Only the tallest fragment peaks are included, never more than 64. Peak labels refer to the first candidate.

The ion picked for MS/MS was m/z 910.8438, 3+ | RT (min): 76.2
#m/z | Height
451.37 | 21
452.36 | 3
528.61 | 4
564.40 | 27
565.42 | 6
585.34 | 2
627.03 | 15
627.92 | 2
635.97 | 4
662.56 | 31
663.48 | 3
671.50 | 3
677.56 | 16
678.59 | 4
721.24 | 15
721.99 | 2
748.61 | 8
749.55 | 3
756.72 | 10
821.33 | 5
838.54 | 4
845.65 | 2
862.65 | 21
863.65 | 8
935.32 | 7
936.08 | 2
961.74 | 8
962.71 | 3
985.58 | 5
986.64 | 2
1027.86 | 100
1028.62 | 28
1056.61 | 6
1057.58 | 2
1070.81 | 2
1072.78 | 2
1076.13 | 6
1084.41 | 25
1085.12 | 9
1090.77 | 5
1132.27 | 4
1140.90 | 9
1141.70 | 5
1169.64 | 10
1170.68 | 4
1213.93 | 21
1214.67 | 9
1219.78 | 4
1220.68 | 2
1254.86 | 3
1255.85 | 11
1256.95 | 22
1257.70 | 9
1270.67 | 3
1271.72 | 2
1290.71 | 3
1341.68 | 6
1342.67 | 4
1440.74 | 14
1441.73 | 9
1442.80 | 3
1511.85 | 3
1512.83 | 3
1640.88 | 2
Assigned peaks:
* 451.37 = y1
* 452.36 = y1 13C
* 564.40 = y2
* 565.42 = y2 13C
* 662.56 = b9-H2O++
* 671.50 = b9++
* 677.56 = y3
* 678.59 = y3 13C
* 721.24 = b10++
* 748.61 = y4
* 749.55 = y4 13C
* 756.72 = b11++
* 838.54 = b4
* 845.65 = y5-NH3
* 862.65 = y5
* 863.65 = y5 13C
* 961.74 = y6
* 962.71 = y6 13C
* 985.58 = b5
* 986.64 = b5 13C
* 1027.86 = b16++
* 1056.61 = b6
* 1057.58 = b6 13C
* 1084.41 = b17++
* 1085.12 = y17++
* 1090.77 = y7
* 1140.90 = b18++
* 1169.64 = b7
* 1170.68 = b7 13C
* 1219.78 = y8
* 1220.68 = y8 13C
* 1270.67 = b8
* 1271.72 = b8 13C
* 1290.71 = y9
* 1341.68 = b9
* 1342.67 = b9 13C
* 1440.74 = b10
* 1441.73 = b10 13C
* 1511.85 = b11
* 1512.83 = b11 13C
* 1640.88 = b12
Peptide: [iTRAQ8plex]-EQFEFALTAVAEEVNAILK[iTRAQ8plex]
ID confidence: 99%
Other candidates: none
Modifications: an iTRAQ 8-plex tag on the N-terminus and an iTRAQ 8-plex tag on K19
Chemical formula: C111[13C]14H200N28[15N]2O37
Theoretical neutral mass: 2729.5101 Da
Precursor error: -0.2 ppm
Cleavages seen: 16 of 18
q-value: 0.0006
Protein match: Receptor-type tyrosine-protein phosphatase N2 (Ptprn2, Q63475)
Position in protein: 982-1000
Observed mass: 2729.510 Da

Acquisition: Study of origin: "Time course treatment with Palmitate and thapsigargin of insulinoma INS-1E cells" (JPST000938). Derived from Rattus rattus. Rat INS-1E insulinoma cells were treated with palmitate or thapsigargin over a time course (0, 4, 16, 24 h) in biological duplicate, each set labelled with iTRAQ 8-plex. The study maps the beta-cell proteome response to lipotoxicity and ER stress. enzyme=trypsin. Tandem mass spectra were obtained on LTQ Orbitrap Velos by means of CID fragmentation. Expect fragment mass errors of up to 0.5 m/z.